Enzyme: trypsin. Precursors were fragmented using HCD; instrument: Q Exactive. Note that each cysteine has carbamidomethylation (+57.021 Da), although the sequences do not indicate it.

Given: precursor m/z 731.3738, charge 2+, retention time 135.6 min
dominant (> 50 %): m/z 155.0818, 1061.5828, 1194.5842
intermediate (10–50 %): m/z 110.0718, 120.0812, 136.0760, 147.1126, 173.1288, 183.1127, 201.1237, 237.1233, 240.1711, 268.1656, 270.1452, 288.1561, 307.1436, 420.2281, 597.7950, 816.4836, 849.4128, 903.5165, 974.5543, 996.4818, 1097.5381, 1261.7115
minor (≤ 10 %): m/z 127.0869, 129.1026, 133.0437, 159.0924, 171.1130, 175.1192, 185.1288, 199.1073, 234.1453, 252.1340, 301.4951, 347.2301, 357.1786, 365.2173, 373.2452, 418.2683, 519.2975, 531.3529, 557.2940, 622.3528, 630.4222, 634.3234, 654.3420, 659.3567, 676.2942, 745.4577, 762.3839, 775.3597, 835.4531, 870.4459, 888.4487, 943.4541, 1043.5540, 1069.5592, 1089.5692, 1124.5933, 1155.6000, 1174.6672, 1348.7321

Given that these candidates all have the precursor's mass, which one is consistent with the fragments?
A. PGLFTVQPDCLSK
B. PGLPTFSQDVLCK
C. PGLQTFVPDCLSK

B, namely PGLPTFSQDVLCK. Matching the b and y ions to the spectrum gives 8 for A, 17 for B and 8 for C.

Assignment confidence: very strong, 99%
Explained peaks: 147.11 -> y1 | 307.14 -> y2 | 420.23 -> y3 | 519.30 -> y4 | 634.32 -> y5 | 762.38 -> y6 | 849.41 -> y7 | 996.48 -> y8 | 1097.54 -> y9 | 1194.58 -> y10 | 597.80 -> y10²⁺ | 654.34 -> y11²⁺ | 155.08 -> b2 | 268.17 -> b3 | 365.22 -> b4 | 943.45 -> b9 | 1155.60 -> b11 | 129.10 -> y1-H2O | 127.09 -> a2 | 240.17 -> a3 | 171.11 -> int. GL | 199.11 -> int. PT | 676.29 -> int. PTFSQD | 120.08 -> F immonium | 133.04 -> C(cam) immonium